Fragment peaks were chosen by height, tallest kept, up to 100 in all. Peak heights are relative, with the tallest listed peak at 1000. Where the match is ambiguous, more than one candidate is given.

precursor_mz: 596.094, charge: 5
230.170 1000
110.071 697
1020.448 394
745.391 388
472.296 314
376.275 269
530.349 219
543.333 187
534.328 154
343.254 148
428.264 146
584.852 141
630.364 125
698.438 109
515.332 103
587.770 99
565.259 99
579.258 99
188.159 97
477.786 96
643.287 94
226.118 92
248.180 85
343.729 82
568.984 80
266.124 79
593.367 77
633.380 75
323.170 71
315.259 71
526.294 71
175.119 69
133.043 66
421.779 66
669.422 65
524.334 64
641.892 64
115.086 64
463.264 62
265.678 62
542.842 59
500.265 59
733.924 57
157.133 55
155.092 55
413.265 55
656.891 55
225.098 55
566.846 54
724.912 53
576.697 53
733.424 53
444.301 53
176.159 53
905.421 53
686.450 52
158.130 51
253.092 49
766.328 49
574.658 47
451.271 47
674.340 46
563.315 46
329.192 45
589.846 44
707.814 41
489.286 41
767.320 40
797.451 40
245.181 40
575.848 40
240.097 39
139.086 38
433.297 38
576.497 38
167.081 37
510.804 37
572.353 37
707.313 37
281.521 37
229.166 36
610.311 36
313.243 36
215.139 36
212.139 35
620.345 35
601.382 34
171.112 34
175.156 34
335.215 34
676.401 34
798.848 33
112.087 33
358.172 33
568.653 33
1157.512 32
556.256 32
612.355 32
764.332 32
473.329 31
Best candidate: (+229.16)-LEASDC(+57.02)DHQQNS(+79.97)PTLERPGRK(+229.16) (prob. 99%)
Molecular formula: C114[13C]8H201N36[15N]2O44PS; Matched intensity: 66%; Bond coverage: 17 of 20; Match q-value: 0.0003; Protein match: Nicotinamide/nicotinic acid mononucleotide adenylyltransferase 1 (NMNAT1, Q9HAN9); Precursor neutral mass: 2975.434 Da; Residues the ladder does not order: L15-E16, P18-R20
What each peak is: y1 +K(+229.16) 376.275 | y4 +PGR 686.450 | y4^2+ 343.729 | y5^2+ +R 421.779 | y5^3+ 281.521 | y7^2+ +LE 542.842 | y8^2+ +T 593.367 | y9^2+ +P 641.892 | y9^3+ 428.264 | b1 +(+229.16)-L 343.254 | b2 +E 472.296 | b3 +A 543.333 | b4 +S 630.364 | b5 +D 745.391 | b6 +C(+57.02) 905.421 | b7 +D 1020.448 | b8 +H 1157.512 | b8^2+ 579.258 | b9^2+ +Q 643.287 | b10^2+ +Q 707.313 | b11^2+ +N 764.332 | y4-17 669.422 | y4-17^2+ 335.215 | y5-17^2+ 413.265 | y6-17^2+ 477.786 | y7-17^2+ 534.328 | y8-17^2+ 584.852 | y9-17^2+ 633.380 | y10-98^2+ 676.401 | y11-98^2+ 733.424 | y12-98^2+ 797.451 | b4-18 612.355 | b12-98^2+ 798.848 | a1 315.259 | a2 444.301 | precursor-98^5+ 576.497 | TL internal 215.139 | DH-28 internal 225.098 | DH internal 253.092 | HQ internal 266.124 | H immonium 110.071 | R-17 immonium 112.087 | C(cam) immonium 133.043 | tag ion 230.170 | precursor-98^5+ isotope 576.697 | b10^2+ isotope 707.814 | y11-98^2+ isotope 733.924

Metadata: Species of origin: Homo sapiens. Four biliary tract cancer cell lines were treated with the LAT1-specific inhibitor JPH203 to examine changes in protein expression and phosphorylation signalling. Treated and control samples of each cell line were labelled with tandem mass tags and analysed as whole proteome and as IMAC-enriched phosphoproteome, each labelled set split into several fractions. The sample: strain: KKU-100; material: biliary tract cancer cells; extract: IMAC phosphopeptide enrichment. Digestion: trypsin. MS/MS acquired on Q Exactive.